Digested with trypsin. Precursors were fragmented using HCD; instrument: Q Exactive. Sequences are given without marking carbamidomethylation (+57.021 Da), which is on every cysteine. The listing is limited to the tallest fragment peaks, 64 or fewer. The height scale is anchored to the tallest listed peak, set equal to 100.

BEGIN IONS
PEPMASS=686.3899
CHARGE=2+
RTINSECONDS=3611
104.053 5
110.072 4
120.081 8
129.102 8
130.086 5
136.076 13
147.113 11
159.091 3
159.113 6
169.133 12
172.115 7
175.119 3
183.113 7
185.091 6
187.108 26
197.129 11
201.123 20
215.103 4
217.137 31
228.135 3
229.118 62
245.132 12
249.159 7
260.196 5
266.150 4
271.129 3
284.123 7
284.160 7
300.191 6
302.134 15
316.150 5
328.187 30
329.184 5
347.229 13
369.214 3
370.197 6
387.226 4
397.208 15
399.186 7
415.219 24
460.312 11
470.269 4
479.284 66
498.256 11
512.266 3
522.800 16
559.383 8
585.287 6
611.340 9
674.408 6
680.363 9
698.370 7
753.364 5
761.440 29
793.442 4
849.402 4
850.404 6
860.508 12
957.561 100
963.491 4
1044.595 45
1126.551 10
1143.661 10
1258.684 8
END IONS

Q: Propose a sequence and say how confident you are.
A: LDVSPVSDVISIK (0.99)

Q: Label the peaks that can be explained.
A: 129.102: y1-18, 130.086: y1-17, 147.113: y1, 159.113: VS-28 internal, 169.133: PV-28 internal, 185.091: SP internal, 187.108: VS internal, 197.129: PV internal, 201.123: a2, 215.103: DV internal, 229.118: b2, 260.196: y2, 266.150: VSP-18 internal, 284.123: DVS-18 internal, 284.160: VSP internal, 300.191: a3, 302.134: DVS internal, 328.187: b3, 347.229: y3, 387.226: a4, 397.208: b4-18, 399.186: DVSP internal, 415.219: b4, 460.312: y4, 479.284: y9^2+, 498.256: PVSDV internal, 512.266: b5, 522.800: y10^2+, 559.383: y5, 611.340: b6, 674.408: y6, 680.363: b7-18, 698.370: b7, 761.440: y7, 860.508: y8, 957.561: y9, 1044.595: y10, 1143.661: y11, 1258.684: y12